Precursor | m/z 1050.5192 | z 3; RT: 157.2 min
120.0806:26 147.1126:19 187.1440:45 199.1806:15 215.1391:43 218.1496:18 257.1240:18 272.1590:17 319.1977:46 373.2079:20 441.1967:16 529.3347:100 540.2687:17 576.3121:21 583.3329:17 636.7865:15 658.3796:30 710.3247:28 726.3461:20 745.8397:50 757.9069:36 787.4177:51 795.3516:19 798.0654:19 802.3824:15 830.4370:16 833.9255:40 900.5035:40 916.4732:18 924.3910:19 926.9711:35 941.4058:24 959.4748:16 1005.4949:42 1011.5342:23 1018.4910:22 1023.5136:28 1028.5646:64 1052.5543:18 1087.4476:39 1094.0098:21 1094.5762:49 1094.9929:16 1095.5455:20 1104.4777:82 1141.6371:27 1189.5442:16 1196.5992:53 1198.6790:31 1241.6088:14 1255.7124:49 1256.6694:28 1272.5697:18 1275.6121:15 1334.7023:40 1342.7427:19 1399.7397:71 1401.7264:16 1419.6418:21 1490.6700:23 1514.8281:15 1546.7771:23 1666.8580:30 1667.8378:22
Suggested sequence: QVDC[Carbamidomethyl]SHTLYPAFALM[Oxidation]GSGGIQLEEPITAK - 99%
Modifications: carbamidomethylation on C4 and oxidation on M15
Elemental formula: C138H217N35O45S2
Bond coverage: 17 of 28
Protein match: E3 ubiquitin-protein ligase TRIM36 (TRIM36, Q9NQ86)
Precursor neutral mass: 3148.536 Da
Residues the ladder does not order: Q1-L8, P10-A11, G16-G18, P25-I26
Ions assigned:
120.0806 26 imm F
147.1126 19 y1
187.1440 45 internal TL-CO
199.1806 15 ?
215.1391 43 internal TL
218.1496 18 y2
257.1240 18 ?
272.1590 17 ?
319.1977 46 y3
373.2079 20 ?
441.1967 16 ?
529.3347 100 y5
540.2687 17 ?
576.3121 21 ?
583.3329 17 ?
636.7865 15 b11^2+
658.3796 30 y6
710.3247 28 b12^2+
726.3461 20 ?
745.8397 50 b13^2+
757.9069 36 ?
787.4177 51 y7
795.3516 19 ?
798.0654 19 ?
802.3824 15 b14^2+
830.4370 16 y16^2+
833.9255 40 ?
900.5035 40 y8
916.4732 18 ?
924.3910 19 b8-NH3
926.9711 35 ?
941.4058 24 b8
959.4748 16 ?
1005.4949 42 ?
1011.5342 23 y9-NH3
1018.4910 22 ?
1023.5136 28 ?
1028.5646 64 y9
1052.5543 18 ?
1087.4476 39 b9-NH3
1094.0098 21 ?
1094.5762 49 ?
1094.9929 16 ?
1095.5455 20 ?
1104.4777 82 b9
1141.6371 27 y10
1189.5442 16 ?
1196.5992 53 ?
1198.6790 31 y11
1241.6088 14 ?
1255.7124 49 ?
1256.6694 28 ?
1272.5697 18 b11
1275.6121 15 ?
1334.7023 40 ?
1342.7427 19 ?
1399.7397 71 y14
1401.7264 16 ?
1419.6418 21 b12
1490.6700 23 b13
1514.8281 15 ?
1546.7771 23 y15
1666.8580 30 ?
1667.8378 22 ?

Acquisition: Derived from Homo sapiens. Sample details: material: prostate tissue, FFPE radical prostatectomy; extract: whole cell protein extract, FASP digest; method: super-SILAC spike-in, SAX fractionation, Q Exactive. The peptides come from proteins digested with trypsin. Fragmented using HCD.